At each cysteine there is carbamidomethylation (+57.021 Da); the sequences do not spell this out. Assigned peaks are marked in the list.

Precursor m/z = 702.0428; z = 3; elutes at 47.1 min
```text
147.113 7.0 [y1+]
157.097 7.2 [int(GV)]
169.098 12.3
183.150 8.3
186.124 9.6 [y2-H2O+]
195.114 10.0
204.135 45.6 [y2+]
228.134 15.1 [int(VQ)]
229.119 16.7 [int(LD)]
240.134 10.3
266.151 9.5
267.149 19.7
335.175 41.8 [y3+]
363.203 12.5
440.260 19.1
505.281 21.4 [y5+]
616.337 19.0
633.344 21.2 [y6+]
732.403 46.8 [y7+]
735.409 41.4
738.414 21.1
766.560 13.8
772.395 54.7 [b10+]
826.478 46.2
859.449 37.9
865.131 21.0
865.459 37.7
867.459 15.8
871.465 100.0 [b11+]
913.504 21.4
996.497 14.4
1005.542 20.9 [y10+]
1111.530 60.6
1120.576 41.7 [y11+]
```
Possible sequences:
#1 KALSGGGGSGVLDSSVVQGLMGK | high, 90%
Calculated monoisotopic mass: 2103.0994 Da
Error: +3.4 ppm
Cleavages seen: 10 of 22
From protein: Laminin subunit gamma-2 (Lamc2, G5E874)
Neutral mass: 2103.107 Da
Order not shown by the fragments: K1-G10, S14-V16, G19-L20

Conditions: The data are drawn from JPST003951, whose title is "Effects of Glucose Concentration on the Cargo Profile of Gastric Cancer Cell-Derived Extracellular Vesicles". Sample origin: Mus musculus. EVs isolated from conditioned media of GAN-KP cells; proteins analysed by LC-MS/MS on a Q Exactive and searched against SwissProt Mus musculus. Sample details: strain: GAN-KP gastric cancer cells; material: extracellular vesicles from conditioned medium. Cleaved with trypsin. Measured on Q Exactive.